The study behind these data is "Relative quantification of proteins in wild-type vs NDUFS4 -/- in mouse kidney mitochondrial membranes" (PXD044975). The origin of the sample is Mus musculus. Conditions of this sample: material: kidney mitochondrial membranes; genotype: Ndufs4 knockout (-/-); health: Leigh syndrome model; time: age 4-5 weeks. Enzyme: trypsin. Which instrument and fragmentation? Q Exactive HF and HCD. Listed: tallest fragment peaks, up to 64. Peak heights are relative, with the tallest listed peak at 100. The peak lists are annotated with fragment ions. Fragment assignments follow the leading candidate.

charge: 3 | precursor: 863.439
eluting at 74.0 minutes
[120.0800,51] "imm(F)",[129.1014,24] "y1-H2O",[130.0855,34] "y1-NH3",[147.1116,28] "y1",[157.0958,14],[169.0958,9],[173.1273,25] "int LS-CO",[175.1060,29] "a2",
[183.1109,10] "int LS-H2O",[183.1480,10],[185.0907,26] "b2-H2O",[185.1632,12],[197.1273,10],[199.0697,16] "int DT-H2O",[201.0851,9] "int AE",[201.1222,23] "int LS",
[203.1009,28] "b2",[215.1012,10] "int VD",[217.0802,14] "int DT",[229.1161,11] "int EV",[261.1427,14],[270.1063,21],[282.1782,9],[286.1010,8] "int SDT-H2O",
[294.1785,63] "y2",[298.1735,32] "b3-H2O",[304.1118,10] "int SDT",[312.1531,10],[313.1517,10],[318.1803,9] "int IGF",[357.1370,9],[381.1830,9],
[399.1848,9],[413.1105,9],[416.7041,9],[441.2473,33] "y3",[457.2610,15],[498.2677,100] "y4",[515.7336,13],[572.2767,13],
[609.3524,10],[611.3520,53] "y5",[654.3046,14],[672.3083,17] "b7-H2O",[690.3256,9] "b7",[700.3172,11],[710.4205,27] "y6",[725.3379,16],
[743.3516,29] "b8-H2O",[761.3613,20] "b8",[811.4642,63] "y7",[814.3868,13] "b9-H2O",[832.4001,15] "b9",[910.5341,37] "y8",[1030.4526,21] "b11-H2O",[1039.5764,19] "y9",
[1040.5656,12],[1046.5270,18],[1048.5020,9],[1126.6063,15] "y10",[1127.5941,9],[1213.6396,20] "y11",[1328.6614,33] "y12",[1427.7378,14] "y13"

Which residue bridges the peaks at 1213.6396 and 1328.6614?
Observed 115.0218, residue mass 115.0269, matched to aspartate (D).

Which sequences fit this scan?
TTLSDTAAAESLVDSSEVTVIGFFK [secure]

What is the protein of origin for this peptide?
Protein disulfide-isomerase (P4hb, P09103), residues 140 to 164.

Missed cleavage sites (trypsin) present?
No.